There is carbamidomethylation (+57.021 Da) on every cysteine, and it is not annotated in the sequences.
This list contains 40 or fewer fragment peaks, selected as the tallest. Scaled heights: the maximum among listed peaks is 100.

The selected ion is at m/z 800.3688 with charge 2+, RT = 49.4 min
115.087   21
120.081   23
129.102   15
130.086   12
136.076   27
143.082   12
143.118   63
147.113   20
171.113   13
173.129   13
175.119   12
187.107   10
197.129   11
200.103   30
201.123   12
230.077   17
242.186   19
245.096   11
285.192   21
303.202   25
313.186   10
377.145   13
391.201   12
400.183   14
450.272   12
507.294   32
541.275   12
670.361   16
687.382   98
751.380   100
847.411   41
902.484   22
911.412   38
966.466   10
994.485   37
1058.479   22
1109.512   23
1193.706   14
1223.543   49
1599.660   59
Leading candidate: (carb)-VGINDFCPM(ox)GFGVK
Estimated confidence: toss-up, 60%
Close rivals: (carb)-VGINDFCP(ox)MGFGVK, long shot, 25%; another sequence or form, long shot, 15%
The doubt is over which residue is modified.
Precursor neutral mass: 1598.723 Da
Explained peaks (first sequence):
115.087  a1
120.081  imm(F)
129.102  y1-H2O
130.086  y1-NH3
143.082  b1
147.113  y1
200.103  b2
285.192  a3
303.202  y3
313.186  b3
377.145  NDF internal
400.183  GIND internal
450.272  y4
507.294  y5
687.382  y7-CH4SO
751.380  y7
847.411  y8-CH4SO
911.412  y8
994.485  y9-CH4SO
1058.479  y9
1109.512  y10-CH4SO

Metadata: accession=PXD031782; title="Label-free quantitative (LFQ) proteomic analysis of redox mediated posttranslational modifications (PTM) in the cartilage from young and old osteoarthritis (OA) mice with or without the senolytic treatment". The origin of the sample is Mus musculus. The sample: strain: C57BL/6; material: knee joint cartilage; health: osteoarthritis (anterior cruciate ligament transection). Enzyme used for proteolysis: trypsin. The peptides were measured on Q Exactive HF.